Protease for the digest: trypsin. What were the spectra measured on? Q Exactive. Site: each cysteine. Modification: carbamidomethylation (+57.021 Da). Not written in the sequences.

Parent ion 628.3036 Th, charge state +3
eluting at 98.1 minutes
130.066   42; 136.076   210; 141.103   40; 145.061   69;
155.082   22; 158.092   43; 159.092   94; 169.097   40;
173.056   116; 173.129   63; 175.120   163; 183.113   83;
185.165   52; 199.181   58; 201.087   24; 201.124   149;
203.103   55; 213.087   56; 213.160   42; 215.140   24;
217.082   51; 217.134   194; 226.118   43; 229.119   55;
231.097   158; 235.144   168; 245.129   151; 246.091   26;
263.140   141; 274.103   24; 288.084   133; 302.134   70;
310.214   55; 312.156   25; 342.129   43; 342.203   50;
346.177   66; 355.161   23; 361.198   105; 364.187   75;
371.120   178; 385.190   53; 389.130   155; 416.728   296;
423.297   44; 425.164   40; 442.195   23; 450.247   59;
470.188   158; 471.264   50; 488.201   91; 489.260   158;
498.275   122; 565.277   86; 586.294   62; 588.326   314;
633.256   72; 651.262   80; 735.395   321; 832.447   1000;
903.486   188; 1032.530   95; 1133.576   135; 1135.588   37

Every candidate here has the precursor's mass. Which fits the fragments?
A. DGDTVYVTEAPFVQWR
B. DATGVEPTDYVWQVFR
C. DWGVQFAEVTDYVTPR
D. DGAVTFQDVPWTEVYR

A (DGDTVYVTEAPFVQWR). For the b and y ions, the match counts are 16 for A, 2 for B, 1 for C and 2 for D.

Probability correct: 99%
Fragment assignments: 136.076 (Y immonium); 141.103 (AP-CO internal); 145.061 (a2+); 158.092 (y1-NH3+); 159.092 (W immonium); 169.097 (AP internal); 173.056 (b2+); 173.129 (TV-CO internal); 175.120 (y1+); 183.113 (TV-H2O internal); 201.087 (EA internal); 201.124 (TV internal); 203.103 (TE-CO internal); 213.087 (TE-H2O internal); 217.082 (DT internal); 231.097 (TE internal); 235.144 (VY-CO internal); 245.129 (y3++); 263.140 (VY internal); 274.103 (GDT internal); 288.084 (b3+); 302.134 (TEA internal); 346.177 (TVY-H2O internal); 361.198 (y2+); 364.187 (TVY internal); 371.120 (b4-H2O+); 389.130 (b4+); 416.728 (y6++); 470.188 (b5-H2O+); 488.201 (b5+); 489.260 (y3+); 588.326 (y4+); 633.256 (b6-H2O+); 651.262 (b6+); 735.395 (y5+); 832.447 (y6+); 903.486 (y7+); 1032.530 (y8+); 1133.576 (y9+)